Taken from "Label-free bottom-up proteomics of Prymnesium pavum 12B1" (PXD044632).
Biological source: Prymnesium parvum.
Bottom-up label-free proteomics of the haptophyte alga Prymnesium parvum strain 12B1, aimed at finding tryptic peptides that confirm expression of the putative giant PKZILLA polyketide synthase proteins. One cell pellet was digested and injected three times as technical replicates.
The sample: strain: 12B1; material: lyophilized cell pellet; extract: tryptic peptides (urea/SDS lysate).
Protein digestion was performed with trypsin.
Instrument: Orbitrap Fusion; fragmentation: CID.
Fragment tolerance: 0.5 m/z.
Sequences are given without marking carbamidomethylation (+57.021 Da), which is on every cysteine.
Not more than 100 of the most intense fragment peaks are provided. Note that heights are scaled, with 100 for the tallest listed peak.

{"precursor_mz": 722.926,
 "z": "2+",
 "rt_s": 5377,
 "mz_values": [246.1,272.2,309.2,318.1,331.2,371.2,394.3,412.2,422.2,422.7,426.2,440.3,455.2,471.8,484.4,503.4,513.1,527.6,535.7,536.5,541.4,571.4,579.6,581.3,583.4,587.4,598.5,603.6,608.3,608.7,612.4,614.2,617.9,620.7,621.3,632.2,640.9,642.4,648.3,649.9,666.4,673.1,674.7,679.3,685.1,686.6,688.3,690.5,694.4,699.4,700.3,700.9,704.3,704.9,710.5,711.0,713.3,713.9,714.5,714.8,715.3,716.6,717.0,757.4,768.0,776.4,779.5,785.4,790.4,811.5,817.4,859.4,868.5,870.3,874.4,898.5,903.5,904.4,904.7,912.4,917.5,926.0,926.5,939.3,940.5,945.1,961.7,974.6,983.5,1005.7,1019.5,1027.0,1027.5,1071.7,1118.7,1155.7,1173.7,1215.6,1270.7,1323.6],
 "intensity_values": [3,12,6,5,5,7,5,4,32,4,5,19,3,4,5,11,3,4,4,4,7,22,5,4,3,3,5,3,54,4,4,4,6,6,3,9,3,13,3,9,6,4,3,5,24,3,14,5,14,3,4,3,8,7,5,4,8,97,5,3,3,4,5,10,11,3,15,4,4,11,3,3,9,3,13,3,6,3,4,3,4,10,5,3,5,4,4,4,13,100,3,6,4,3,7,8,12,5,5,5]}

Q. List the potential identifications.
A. AGTPLPEPVVLVPR
Confidence: high

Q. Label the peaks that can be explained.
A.
272.2  y2
371.2  y3
484.4  y4
583.4  y5
779.5  y7
1005.7  y9
503.4  y9(2+)
1118.7  y10
608.3  y11(2+)
440.3  b5
666.4  b7
961.7  b10
1173.7  b12
1270.7  b13
649.9  y12-H2O(2+)
309.2  b4-H2O
422.2  b5-H2O
648.3  b7-H2O
1155.7  b12-H2O
713.9  precursor-H2O(2+)

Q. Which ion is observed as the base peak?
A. m/z: 1005.7 | Ion: y9 | Description: the last 9 residues (PEPVVLVPR), charge 1+

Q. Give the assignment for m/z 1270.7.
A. The m/z 1270.7 peak is b13, meaning the first 13 residues (AGTPLPEPVVLVP), charge 1+.

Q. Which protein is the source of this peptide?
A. methionine--tRNA ligase (AB1Y20_017684, A0AB34JMC9), residues 561 to 574.

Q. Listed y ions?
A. y2, y3, y4, y5, y7, y9, y10 and y11.